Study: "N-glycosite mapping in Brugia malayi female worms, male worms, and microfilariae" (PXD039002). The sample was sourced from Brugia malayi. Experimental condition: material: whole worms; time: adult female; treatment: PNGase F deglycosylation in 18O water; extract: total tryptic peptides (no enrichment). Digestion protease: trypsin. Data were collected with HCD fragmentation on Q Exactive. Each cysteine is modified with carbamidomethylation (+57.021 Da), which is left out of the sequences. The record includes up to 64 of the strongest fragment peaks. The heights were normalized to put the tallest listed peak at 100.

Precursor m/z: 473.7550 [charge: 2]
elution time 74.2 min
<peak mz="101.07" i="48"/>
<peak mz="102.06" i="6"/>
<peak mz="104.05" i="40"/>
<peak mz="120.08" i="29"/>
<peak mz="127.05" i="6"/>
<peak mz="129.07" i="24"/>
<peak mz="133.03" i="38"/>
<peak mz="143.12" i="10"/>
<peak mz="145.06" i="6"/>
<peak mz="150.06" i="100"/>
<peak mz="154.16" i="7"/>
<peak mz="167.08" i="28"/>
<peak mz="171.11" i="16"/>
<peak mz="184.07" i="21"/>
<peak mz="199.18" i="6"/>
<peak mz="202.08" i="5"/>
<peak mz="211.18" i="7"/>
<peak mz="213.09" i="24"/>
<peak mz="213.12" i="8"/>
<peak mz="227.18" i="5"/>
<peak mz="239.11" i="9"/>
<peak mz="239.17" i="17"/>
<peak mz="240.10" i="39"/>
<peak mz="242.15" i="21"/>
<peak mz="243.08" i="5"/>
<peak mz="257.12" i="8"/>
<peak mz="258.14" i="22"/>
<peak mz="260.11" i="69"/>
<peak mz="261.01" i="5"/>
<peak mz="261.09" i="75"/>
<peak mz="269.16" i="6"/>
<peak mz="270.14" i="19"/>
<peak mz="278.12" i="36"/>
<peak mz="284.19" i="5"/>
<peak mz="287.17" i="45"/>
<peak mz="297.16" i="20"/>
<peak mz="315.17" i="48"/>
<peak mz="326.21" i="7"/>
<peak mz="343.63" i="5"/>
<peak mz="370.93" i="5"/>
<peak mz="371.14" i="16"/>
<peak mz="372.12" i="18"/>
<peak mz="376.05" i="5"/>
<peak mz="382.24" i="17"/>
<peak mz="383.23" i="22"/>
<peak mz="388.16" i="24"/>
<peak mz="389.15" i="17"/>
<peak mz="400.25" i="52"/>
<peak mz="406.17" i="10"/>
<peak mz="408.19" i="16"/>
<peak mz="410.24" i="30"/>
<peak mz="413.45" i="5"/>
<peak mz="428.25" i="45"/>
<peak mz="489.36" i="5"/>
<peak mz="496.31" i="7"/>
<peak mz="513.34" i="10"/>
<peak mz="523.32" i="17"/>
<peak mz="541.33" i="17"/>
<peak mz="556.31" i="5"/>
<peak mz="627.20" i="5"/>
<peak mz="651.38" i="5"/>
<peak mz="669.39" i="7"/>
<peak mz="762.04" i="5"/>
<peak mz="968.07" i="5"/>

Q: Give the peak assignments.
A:
101.07,immonium Q
104.05,immonium M
127.05,internal GS-H2O
143.12,a2
145.06,internal GS
150.06,y1
171.11,b2
184.07,internal GSG-H2O
199.18,internal LI-CO
202.08,internal GSG
227.18,internal LI
242.15,internal IQ
257.12,internal QQ
258.14,b3
260.11,y2-H2O
261.09,y2-NH3
278.12,y2
284.19,internal GLI
287.17,a4
297.16,b4-H2O
315.17,b4
388.16,y3-H2O
389.15,y3-NH3
400.25,a5
406.17,y3
410.24,b5-H2O
428.25,b5
513.34,a6
523.32,b6-H2O
541.33,b6
651.38,b7-H2O
669.39,b7

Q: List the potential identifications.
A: LGSGLIQQM, very strong

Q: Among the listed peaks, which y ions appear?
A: y1, y2 and y3.

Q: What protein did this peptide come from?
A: DnaJ protein, putative (Bma-dnj-19, A0A4E9FHB4), residues 186 to 194.

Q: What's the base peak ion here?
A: The signal at m/z 150.06 is annotated y1: the last residue (M), charge 1+.